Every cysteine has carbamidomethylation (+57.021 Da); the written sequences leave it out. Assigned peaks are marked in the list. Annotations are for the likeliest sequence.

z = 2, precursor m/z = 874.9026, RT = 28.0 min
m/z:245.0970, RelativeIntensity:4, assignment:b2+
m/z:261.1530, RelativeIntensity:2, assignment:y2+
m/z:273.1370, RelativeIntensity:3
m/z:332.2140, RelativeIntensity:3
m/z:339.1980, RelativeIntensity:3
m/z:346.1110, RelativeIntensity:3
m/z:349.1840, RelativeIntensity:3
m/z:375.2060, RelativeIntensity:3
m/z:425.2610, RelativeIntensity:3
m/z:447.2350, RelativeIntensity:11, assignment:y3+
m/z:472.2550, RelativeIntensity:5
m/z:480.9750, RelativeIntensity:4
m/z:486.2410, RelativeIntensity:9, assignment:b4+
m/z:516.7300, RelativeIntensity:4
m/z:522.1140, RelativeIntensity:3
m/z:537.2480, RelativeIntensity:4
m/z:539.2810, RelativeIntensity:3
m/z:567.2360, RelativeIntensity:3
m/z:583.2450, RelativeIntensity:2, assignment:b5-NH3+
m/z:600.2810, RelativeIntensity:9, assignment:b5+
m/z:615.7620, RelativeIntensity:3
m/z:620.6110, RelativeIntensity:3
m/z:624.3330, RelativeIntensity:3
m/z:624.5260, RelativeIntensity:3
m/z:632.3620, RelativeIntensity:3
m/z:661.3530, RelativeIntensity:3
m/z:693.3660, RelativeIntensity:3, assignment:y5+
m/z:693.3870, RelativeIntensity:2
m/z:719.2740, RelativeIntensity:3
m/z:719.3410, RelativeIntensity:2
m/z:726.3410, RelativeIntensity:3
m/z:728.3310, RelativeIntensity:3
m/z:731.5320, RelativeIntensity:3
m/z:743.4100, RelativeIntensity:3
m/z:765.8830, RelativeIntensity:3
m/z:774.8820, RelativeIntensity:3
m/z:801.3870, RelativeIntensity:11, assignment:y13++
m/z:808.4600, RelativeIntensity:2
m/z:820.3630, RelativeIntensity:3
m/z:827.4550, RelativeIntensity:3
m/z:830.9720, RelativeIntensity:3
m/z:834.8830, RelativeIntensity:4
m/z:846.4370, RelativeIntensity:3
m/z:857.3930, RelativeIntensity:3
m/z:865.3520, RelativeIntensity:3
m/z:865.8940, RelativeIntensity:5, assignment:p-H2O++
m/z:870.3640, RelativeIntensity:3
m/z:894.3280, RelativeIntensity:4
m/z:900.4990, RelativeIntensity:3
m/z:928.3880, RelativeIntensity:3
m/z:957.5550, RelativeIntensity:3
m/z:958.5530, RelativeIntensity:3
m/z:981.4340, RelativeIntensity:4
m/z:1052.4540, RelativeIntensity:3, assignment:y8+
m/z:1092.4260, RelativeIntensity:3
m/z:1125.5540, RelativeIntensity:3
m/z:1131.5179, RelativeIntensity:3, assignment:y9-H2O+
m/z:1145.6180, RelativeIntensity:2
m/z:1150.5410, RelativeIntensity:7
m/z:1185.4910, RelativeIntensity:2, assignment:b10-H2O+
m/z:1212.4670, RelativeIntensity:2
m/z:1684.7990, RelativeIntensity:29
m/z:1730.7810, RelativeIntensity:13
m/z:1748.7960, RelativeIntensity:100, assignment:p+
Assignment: M[+15.9949]PLQNPDDEFVWNK
Estimated probability: 99%
Close rivals: none found
Mods: oxidation on M1
Chemical formula: C78H113N19O25S
Calculated monoisotopic mass: 1747.7876 Da
Precursor error: +1.8 ppm
Matched intensity: 46%
Precursor neutral mass: 1747.791 Da
Order taken from the database: L3-Q4, D7-E9, F10-V11, N13-K14

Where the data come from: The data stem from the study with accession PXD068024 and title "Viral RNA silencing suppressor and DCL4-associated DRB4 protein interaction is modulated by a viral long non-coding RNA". Taxonomy: Nicotiana benthamiana. The sample: material: leaf; treatment: TurboID-EYFP-p14 (bait); extract: streptavidin enrichment of biotinylated proteins; dose: 200 µM biotin; time: 40 h post-infiltration plus 6 h biotin; method: timsTOF Pro 2, DDA. For digestion, trypsin was used.